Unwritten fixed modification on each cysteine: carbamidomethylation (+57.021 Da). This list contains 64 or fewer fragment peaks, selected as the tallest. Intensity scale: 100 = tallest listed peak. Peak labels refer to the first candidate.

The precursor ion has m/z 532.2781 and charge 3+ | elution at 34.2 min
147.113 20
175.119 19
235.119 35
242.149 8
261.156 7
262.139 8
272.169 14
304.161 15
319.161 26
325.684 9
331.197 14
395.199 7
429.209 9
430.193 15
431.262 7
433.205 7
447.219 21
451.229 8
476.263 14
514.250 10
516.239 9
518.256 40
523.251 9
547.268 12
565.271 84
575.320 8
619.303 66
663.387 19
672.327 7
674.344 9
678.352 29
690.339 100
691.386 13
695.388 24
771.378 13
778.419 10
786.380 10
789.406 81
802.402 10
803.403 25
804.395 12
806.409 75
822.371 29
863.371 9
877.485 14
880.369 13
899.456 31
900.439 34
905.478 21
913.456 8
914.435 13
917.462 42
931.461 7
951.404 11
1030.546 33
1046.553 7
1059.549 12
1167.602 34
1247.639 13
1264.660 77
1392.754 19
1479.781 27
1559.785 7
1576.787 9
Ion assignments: 147.113 y1 | 235.119 int(PH) | 242.149 int(IQ) | 262.139 y2 | 319.161 y3 | 395.199 b7-NH3++ | 429.209 y4-H2O | 430.193 y4-NH3 | 447.219 y4 | 476.263 int(PHIQ) | 518.256 y5 | 547.268 b5-H2O | 565.271 b5 | 619.303 y6 | 672.327 y7-H2O | 678.352 b6 | 690.339 y7 | 778.419 a7 | 789.406 y8 | 806.409 b7 | 877.485 a8 | 899.456 y9-H2O | 900.439 y9-NH3 | 905.478 b8 | 917.462 y9 | 1030.546 y10 | 1059.549 b10-H2O | 1167.602 y11 | 1247.639 y12-NH3 | 1264.660 y12 | 1392.754 y13 | 1479.781 y14
Proposed sequence: N[Deamidated]SKPHIQVATAQGDK (confidence 50%)
Neutral mass: 1593.812 Da

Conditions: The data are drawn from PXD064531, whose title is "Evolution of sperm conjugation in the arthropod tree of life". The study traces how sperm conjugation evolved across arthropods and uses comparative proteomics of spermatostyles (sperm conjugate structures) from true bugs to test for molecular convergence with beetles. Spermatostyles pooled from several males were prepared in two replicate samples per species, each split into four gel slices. Sample conditions: organism: Cuerna striata; material: spermatostyles (pooled from several males); extract: SDS-PAGE gel slice, in-gel tryptic digest; fraction: gel slice 2. Cleaved with trypsin. Mass spectrometer used: Orbitrap Fusion Lumos.